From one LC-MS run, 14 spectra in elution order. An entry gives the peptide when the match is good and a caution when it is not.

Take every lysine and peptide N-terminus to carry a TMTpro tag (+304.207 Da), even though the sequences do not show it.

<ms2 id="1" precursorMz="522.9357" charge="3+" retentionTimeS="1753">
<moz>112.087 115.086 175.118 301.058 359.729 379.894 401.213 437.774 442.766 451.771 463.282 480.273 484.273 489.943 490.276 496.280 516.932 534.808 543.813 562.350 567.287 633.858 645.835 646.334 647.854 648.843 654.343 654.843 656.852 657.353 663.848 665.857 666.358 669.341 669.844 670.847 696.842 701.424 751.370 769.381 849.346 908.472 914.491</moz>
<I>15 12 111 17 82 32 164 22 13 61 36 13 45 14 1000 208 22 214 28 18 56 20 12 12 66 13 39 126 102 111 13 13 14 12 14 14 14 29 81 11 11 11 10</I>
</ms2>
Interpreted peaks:
imm(R-NH3) 112.087
y1 175.118
b4++ 359.729
y3 401.213
b6-H2O++ 442.766
b6++ 451.771
b2 463.282
p-H3PO4+++ 490.276
p-H2O+++ 516.932
b8-H3PO4++ 534.808
b3 562.350
y5-H3PO4 567.287
b10-H3PO4++ 647.854
b10++ 696.842
b4-NH3 701.424
y7-H3PO4 751.370
y7 849.346
Likeliest peptide: SAVRPSPS[+79.9663]PER
Conf.: 95%
Lower-ranked matches: none in contention
Mods: phosphorylation on S8
Share of listed intensity explained: 68%
Backbone bonds with an ion: 6 of 10

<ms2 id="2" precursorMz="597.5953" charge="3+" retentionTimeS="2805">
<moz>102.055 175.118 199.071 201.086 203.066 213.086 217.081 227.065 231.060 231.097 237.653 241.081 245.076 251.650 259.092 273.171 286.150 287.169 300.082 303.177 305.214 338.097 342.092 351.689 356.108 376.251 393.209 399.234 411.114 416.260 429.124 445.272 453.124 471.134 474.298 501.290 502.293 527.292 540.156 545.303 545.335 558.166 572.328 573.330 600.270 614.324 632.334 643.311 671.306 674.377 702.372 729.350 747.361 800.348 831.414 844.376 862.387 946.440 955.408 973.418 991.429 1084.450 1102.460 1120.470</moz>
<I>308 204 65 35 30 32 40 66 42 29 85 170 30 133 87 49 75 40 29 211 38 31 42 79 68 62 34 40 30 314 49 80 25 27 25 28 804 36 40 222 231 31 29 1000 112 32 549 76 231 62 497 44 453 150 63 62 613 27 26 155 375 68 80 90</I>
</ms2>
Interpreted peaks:
imm(E) 102.055
y1 175.118
internal SE-H2O 199.071
internal AE 201.086
internal DS 203.066
internal SE 217.081
internal ED-H2O 227.065
internal DD 231.060
internal EE-CO 231.097
internal EE-H2O 241.081
internal ED 245.076
internal EE 259.092
y2-NH3 286.150
y2 303.177
whole tag 305.214
b1 376.251
y3-NH3 399.234
y3 416.260
b2-H3PO4 445.272
b3-H3PO4 502.293
y4-H2O 527.292
y4 545.303
b4-H3PO4 573.330
b3 600.270
y5-H2O 614.324
y5 632.334
a4 643.311
b4 671.306
b5-H3PO4 702.372
y6-H2O 729.350
y6 747.361
b5 800.348
b6-H3PO4 831.414
y7-H2O 844.376
y7 862.387
b7-H3PO4 946.440
y8-H2O 973.418
y8 991.429
y9-H2O 1102.460
y9 1120.470
Likeliest peptide: AS[+79.9663]GAEEDDSELQR
Conf.: 99%
Lower-ranked matches: none in contention
Mods: phosphorylation on S2
Share of listed intensity explained: 85%
Backbone bonds with an ion: 11 of 12

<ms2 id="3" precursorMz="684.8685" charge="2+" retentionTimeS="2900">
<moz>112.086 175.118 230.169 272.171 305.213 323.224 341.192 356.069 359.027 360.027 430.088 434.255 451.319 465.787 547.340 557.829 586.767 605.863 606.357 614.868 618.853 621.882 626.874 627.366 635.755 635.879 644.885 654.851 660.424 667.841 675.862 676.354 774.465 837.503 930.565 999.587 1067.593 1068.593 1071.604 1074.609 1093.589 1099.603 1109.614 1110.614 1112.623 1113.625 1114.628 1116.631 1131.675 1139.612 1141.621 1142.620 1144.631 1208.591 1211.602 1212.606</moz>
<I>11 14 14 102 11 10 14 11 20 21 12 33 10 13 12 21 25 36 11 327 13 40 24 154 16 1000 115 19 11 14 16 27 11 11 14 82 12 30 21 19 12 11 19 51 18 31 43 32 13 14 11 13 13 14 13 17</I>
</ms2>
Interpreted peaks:
imm(R-NH3) 112.086
y1 175.118
y2 272.171
whole tag 305.213
y3-H3PO4 341.192
b1 434.255
b5++ 465.787
b2 547.340
p-H3PO4++ 635.879
b3 660.424
p-H2O++ 675.862
p-NH3++ 676.354
b4 774.465
y7-H3PO4 837.503
b5 930.565
b6-H3PO4 999.587
Likeliest peptide: EILNRS[+79.9663]PR
Conf.: 90%
Lower-ranked matches: none in contention
Mods: phosphorylation on S6
Share of listed intensity explained: 51%
Backbone bonds with an ion: 7 of 7
Peptide ends: one end was not made by the enzyme

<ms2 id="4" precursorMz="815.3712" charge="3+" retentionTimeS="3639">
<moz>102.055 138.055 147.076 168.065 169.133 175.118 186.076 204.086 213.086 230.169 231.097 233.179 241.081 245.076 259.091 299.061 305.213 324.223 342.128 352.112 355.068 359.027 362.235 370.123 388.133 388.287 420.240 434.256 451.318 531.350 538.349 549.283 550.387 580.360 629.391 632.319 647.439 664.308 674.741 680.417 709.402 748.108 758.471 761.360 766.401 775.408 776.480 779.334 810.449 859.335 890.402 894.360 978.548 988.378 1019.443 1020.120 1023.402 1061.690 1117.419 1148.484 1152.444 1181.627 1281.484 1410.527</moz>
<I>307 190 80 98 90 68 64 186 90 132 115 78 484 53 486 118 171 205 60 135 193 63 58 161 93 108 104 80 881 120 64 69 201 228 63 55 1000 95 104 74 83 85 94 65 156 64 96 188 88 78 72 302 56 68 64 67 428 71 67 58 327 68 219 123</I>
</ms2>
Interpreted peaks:
imm(E) 102.055
internal EE-CO 231.097
internal EE-H2O 241.081
internal ED 245.076
internal EE 259.091
whole tag 305.213
y3++ 324.223
internal EEE-H2O 370.123
internal EEE 388.133
b1 420.240
y1 451.318
b2 549.283
y2 550.387
y3 647.439
b3 664.308
y4-H2O 758.471
y4 776.480
b4 779.334
b5 894.360
b6 1023.402
b7 1152.444
b8 1281.484
b9 1410.527
Likeliest peptide: DEDDDEEEEEEEPVK
Conf.: 99%
Lower-ranked matches: none in contention
Mods: only the fixed ones
Share of listed intensity explained: 62%
Backbone bonds with an ion: 13 of 14
Peptide ends: one end was not made by the enzyme

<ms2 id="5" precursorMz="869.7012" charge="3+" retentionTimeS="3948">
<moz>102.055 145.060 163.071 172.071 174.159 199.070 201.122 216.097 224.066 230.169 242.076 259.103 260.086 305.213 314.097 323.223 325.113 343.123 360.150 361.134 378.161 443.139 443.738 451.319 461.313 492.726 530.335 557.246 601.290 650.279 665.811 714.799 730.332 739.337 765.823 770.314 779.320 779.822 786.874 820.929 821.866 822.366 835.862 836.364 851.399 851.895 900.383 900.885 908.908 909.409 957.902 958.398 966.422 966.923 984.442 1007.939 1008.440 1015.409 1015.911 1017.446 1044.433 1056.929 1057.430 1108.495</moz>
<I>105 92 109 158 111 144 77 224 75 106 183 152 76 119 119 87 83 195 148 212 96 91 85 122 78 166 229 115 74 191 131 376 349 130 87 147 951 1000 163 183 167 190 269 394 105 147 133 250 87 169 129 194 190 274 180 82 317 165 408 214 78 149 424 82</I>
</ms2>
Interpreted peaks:
imm(E) 102.055
y2-H2O 145.060
y2 163.071
internal NG 172.071
internal TV 201.122
internal TN 216.097
y3-H2O 259.103
y3-NH3 260.086
whole tag 305.213
y4-H2O 360.150
y4-NH3 361.134
y4 378.161
b6-H3PO4++ 443.738
b1 461.313
b6++ 492.726
b2-H3PO4 530.335
b7++ 557.246
b9-H3PO4++ 601.290
b9++ 650.279
b10-H3PO4++ 665.811
b10++ 714.799
b11-H3PO4++ 730.332
b11-H2O++ 770.314
b11++ 779.320
b11++ isotope 779.822
b12-H3PO4++ 786.874
b12++ 835.862
b12++ isotope 836.364
b5-H2O 851.399
b13++ 900.383
b13++ isotope 900.885
b14-H3PO4++ 908.908
b14-H3PO4++ isotope 909.409
b14++ 957.902
b14++ isotope 958.398
b6 984.442
b15++ 1015.409
b16-H2O++ 1056.929
b16-NH3++ 1057.430
Likeliest peptide: RS[+79.9663]GPSDEGEEEIEDDTVTNGS
Conf.: 50%
Lower-ranked matches: RSGPS[+79.9663]DEGEEEIEDDTVTNGS (prob. 45%)
These differ only in where the modification sits.

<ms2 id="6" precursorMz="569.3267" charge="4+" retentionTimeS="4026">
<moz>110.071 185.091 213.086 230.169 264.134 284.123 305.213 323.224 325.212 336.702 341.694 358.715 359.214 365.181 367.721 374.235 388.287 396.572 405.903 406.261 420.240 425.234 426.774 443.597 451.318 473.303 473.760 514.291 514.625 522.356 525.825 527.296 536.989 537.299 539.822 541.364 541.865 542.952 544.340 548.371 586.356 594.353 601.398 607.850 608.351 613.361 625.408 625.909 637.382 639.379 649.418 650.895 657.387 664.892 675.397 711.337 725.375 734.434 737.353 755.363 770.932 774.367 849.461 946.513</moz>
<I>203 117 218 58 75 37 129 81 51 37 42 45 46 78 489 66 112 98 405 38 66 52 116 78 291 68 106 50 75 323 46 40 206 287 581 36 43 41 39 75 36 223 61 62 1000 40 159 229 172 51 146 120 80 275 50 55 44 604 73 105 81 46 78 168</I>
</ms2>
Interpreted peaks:
imm(H) 110.071
internal PD-CO 185.091
internal PD 213.086
internal PDA 284.123
whole tag 305.213
y4-H2O++ 358.715
y4++ 367.721
b5+++ 405.903
b1 420.240
y5++ 425.234
b2++ 426.774
b6+++ 443.597
y1 451.318
y6++ 473.760
b8+++ 514.291
b8+++ isotope 514.625
y2 522.356
b4++ 539.822
b5++ 608.351
y3 637.382
b6++ 664.892
y4 734.434
b8++ 770.932
y5 849.461
y6 946.513
Likeliest peptide: DKPEHIPDPDAK
Conf.: 99%
Lower-ranked matches: none in contention
Mods: only the fixed ones
Share of listed intensity explained: 64%
Backbone bonds with an ion: 10 of 11
Peptide ends: one end was not made by the enzyme

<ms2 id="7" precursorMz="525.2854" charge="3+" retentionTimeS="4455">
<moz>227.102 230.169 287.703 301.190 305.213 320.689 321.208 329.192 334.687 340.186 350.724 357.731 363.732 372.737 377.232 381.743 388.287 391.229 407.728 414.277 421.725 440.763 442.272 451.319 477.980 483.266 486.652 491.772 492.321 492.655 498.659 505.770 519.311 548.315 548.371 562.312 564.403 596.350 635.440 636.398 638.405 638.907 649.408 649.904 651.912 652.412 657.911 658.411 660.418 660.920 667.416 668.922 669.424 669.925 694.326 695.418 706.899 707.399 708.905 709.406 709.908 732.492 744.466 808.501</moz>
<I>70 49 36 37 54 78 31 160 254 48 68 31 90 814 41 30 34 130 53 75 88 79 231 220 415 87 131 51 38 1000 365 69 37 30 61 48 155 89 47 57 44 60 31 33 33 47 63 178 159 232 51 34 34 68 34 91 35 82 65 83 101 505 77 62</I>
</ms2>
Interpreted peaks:
whole tag 305.213
y3 329.192
b3++ 334.687
b4++ 391.229
a1 414.277
b5++ 440.763
b1 442.272
y5-H3PO4 483.266
y6-H3PO4 596.350
y6 694.326
y7-H3PO4 695.418
y8-H3PO4 808.501
Likeliest peptide: HPEIVIAT[+79.9663]PGR
Conf.: 95%
Lower-ranked matches: none in contention
Mods: phosphorylation on T8
Share of listed intensity explained: 18%
Backbone bonds with an ion: 5 of 10

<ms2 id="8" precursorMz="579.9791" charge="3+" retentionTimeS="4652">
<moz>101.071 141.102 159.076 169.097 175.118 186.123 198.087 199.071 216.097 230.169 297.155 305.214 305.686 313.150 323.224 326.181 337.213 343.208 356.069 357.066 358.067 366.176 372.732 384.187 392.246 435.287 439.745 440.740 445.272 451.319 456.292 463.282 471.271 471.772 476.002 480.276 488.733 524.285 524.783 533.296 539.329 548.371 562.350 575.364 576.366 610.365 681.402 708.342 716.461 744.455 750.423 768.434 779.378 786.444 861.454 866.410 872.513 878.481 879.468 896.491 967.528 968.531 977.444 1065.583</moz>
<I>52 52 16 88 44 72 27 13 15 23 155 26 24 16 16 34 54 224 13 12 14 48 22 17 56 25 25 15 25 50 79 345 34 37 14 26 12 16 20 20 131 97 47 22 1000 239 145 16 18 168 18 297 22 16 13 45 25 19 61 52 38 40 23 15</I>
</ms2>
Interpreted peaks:
imm(Q) 101.071
internal PA-CO 141.102
internal SA 159.076
internal PA 169.097
y1 175.118
internal QS-H2O 198.087
internal QS 216.097
internal PAQ 297.155
whole tag 305.214
y6-H3PO4++ 305.686
y3-NH3 326.181
y3 343.208
internal PAQS 384.187
b1 392.246
a2 435.287
b2-H2O 445.272
y4 456.292
b2 463.282
y9-H2O++ 488.733
y5-H3PO4 539.329
a3 548.371
b3 576.366
y6-H3PO4 610.365
y7-H3PO4 681.402
y6 708.342
a5 716.461
b5 744.455
y8-H3PO4 768.434
y7 779.378
y8 866.410
b6 872.513
y9-H3PO4 896.491
y10-H3PO4 967.528
y10-H3PO4 isotope 968.531
y9-NH3 977.444
Likeliest peptide: SALPAQSAAT[+79.9663]LPAR
Conf.: 99%
Lower-ranked matches: none in contention
Mods: phosphorylation on T10
Share of listed intensity explained: 83%
Backbone bonds with an ion: 10 of 13

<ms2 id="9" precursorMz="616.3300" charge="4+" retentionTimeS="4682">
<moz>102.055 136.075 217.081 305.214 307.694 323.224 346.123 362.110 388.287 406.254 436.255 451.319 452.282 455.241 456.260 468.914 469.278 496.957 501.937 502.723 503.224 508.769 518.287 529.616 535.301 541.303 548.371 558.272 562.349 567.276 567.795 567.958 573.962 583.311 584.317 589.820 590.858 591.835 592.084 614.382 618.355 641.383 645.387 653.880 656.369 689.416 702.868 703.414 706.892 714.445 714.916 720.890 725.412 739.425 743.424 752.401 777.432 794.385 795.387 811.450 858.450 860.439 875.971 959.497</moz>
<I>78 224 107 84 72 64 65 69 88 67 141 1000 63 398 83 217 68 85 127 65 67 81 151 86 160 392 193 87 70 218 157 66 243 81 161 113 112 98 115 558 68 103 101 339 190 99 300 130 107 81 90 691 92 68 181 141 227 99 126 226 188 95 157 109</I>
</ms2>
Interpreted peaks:
imm(E) 102.055
imm(Y) 136.075
internal TD 217.081
whole tag 305.214
y2++ 307.694
internal TDE 346.123
y1 451.319
b9+++ 468.914
b10+++ 501.937
b12+++ 573.962
b7++ 589.820
p-H3PO4++++ 591.835
p-H3PO4++++ isotope 592.084
y2 614.382
b9-H3PO4++ 653.880
b9++ 702.868
b10-H3PO4++ 703.414
y3-H2O 725.412
y3 743.424
b10++ 752.401
b4-H2O 794.385
b12-H3PO4++ 811.450
y4 858.450
b12++ 860.439
b13-H3PO4++ 875.971
y5 959.497
Likeliest peptide: RS[+79.9663]PSRPLPEVTDEYK
Conf.: 70%
Lower-ranked matches: RSPS[+79.9663]RPLPEVTDEYK (prob. 20%)
These differ only in where the modification sits.

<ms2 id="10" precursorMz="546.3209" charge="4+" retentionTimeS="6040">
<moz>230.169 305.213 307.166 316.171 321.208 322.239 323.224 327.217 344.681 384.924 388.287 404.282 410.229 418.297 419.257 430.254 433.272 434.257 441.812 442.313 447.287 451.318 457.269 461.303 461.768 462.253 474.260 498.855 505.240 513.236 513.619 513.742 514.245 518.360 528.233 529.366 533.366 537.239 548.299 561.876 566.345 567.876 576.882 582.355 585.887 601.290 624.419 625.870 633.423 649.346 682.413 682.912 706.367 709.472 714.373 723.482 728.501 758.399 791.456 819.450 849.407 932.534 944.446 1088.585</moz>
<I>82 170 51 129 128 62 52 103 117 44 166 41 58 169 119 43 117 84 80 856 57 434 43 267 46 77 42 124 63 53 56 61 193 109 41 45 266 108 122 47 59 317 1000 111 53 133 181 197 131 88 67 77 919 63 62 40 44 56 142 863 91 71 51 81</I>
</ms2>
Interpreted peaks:
whole tag 305.213
b1 419.257
y2++ 442.313
y1 451.318
y3++ 498.855
y4-H3PO4++ 533.366
b2 548.299
y5-H3PO4++ 576.882
y4++ 582.355
y5++ 625.870
y6-H3PO4++ 633.423
b3 649.346
y6++ 682.413
y6++ isotope 682.912
b4 706.367
a5 791.456
b5 819.450
b6 932.534
b8-H3PO4 1088.585
Likeliest peptide: NETGLLSS[+79.9663]IKK
Conf.: 98%
Lower-ranked matches: none in contention
Mods: phosphorylation on S8
Share of listed intensity explained: 59%
Backbone bonds with an ion: 10 of 10

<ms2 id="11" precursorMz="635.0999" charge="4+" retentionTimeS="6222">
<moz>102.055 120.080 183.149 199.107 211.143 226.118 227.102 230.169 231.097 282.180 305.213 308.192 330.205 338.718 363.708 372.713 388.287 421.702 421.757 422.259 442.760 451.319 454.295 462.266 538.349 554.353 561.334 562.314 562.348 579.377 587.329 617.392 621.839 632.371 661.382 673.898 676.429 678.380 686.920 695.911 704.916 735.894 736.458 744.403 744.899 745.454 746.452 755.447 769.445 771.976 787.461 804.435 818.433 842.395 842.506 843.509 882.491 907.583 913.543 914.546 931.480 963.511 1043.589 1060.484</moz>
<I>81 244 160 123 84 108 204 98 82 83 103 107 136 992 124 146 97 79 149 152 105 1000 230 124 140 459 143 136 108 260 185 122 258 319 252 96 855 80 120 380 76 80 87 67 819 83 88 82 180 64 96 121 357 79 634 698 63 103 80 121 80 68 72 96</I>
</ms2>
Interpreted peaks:
imm(E) 102.055
imm(F) 120.080
internal PE-CO 199.107
internal PQ 226.118
internal PE 227.102
whole tag 305.213
y3-NH3++ 330.205
y3++ 338.718
y5-H2O++ 442.760
y1 451.319
b3-H3PO4++ 454.295
y2-NH3 562.348
y2 579.377
b5++ 587.329
b6-H2O++ 621.839
y3 676.429
b7-H2O++ 678.380
b8-H3PO4++ 695.911
b8-H2O++ 735.894
b8++ 744.899
b9-H3PO4++ 769.445
y4-H2O 787.461
b9++ 818.433
b11-H3PO4++ 882.491
b3-H3PO4 907.583
b11++ 931.480
Likeliest peptide: KTS[+79.9663]PASLDFPEPQK
Conf.: 90%
Lower-ranked matches: KT[+79.9663]SPASLDFPEPQK (prob. 5%)
These differ only in where the modification sits.
Mods: phosphorylation on S3
Share of listed intensity explained: 56%
Backbone bonds with an ion: 6 of 13

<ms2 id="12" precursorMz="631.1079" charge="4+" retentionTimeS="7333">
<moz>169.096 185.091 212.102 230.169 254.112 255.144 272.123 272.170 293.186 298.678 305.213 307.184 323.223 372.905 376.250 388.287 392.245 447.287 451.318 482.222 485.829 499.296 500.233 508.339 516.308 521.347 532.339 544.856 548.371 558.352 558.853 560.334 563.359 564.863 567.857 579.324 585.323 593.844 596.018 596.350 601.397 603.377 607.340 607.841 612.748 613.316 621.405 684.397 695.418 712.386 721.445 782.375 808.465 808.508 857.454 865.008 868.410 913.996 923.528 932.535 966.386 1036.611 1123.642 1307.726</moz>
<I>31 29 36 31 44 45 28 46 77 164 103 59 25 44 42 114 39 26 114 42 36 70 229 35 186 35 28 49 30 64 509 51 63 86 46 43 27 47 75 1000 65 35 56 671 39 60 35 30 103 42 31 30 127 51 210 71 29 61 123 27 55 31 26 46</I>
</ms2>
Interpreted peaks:
internal PA 169.096
internal PS 185.091
internal PN 212.102
internal PSS-H2O 254.112
y2-NH3 255.144
internal PSS 272.123
y2 272.170
y5++ 298.678
whole tag 305.213
b1 376.250
b2 447.287
y4 499.296
internal PSSLD 500.233
b3-H3PO4 516.308
b6-H3PO4++ 558.853
y5-NH3 579.324
y5 596.350
internal PAK 601.397
b6++ 607.841
internal PSSLDL 613.316
b5-H3PO4 684.397
y6 695.418
b5 782.375
b11-H3PO4++ 808.465
y7 808.508
b11++ 857.454
b12-H3PO4++ 865.008
b12++ 913.996
y8 923.528
y9 1036.611
y10 1123.642
y12 1307.726
Likeliest peptide: AAS[+79.9663]PAKPSSLDLVPNLPR
Conf.: 99%
Lower-ranked matches: none in contention
Mods: phosphorylation on S3
Share of listed intensity explained: 73%
Backbone bonds with an ion: 12 of 17

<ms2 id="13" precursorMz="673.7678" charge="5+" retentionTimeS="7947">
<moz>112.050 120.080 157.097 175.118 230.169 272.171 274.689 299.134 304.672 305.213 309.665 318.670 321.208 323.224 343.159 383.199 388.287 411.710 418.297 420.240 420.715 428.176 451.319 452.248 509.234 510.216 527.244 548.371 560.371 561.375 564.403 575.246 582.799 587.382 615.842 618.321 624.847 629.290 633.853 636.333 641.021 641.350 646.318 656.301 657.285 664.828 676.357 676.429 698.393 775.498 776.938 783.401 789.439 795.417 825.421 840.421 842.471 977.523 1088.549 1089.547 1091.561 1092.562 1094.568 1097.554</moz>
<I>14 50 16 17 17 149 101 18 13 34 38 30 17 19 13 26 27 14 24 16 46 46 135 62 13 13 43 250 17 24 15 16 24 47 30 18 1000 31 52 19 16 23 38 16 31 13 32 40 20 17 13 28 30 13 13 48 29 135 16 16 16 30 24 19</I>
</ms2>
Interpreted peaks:
imm(F) 120.080
y2++ 274.689
whole tag 305.213
y1 451.319
b1 452.248
y2 548.371
internal PGK 587.382
b3-H2O 618.321
b3 636.333
y4 676.429
y5 775.498
b4 783.401
b5 840.421
b11++ 842.471
b8 1097.554
Likeliest peptide: M[+15.9949]PSFGVSAPGKPSLEAS[+79.9663]LEVGAPK
Conf.: 55%
Lower-ranked matches: M[+15.9949]PSFGVSAPGKPS[+79.9663]LEASLEVGAPK (prob. 35%)
These differ only in where the modification sits.

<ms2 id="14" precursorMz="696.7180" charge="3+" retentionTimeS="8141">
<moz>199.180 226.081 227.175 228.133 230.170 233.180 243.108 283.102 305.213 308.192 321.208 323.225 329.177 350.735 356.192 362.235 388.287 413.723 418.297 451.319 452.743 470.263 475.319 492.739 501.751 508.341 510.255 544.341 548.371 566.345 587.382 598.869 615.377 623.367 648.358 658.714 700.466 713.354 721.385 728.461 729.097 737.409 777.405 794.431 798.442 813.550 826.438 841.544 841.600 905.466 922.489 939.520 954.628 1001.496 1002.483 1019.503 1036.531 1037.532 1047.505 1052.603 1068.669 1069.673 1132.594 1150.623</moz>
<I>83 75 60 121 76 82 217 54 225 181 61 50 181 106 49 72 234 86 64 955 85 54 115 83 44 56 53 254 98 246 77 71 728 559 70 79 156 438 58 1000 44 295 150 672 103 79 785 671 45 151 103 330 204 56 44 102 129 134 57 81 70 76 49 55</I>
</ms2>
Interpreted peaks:
internal LL-CO 199.180
internal LL 227.175
internal LN 228.133
internal NQ 243.108
whole tag 305.213
internal LNQ 356.192
b1 362.235
y1 451.319
y6-H2O++ 452.743
b2 475.319
y7-NH3++ 510.255
b3-H3PO4 544.341
y2 566.345
b4-H3PO4 615.377
y3 623.367
b4 713.354
b5-H3PO4 728.461
y4 737.409
y5-NH3 777.405
y5 794.431
a5 798.442
b5 826.438
b6-H3PO4 841.544
y6-NH3 905.466
y6 922.489
b6 939.520
b7-H3PO4 954.628
y7-NH3 1019.503
y7 1036.531
y7 isotope 1037.532
b7 1052.603
b8-H3PO4 1068.669
b8-H3PO4 isotope 1069.673
y8-NH3 1132.594
Likeliest peptide: GIS[+79.9663]ALLLNQGNGDK
Conf.: 99%
Lower-ranked matches: none in contention
Mods: phosphorylation on S3
Share of listed intensity explained: 79%
Backbone bonds with an ion: 12 of 13

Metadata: TMT-labelled peptides enriched for phosphopeptides (pS/pT/pY), fractionated, analysed by LC-MS with a 180 min gradient. Sample conditions: fraction: 1. Digestion protease: trypsin. The data were collected using HCD fragmentation.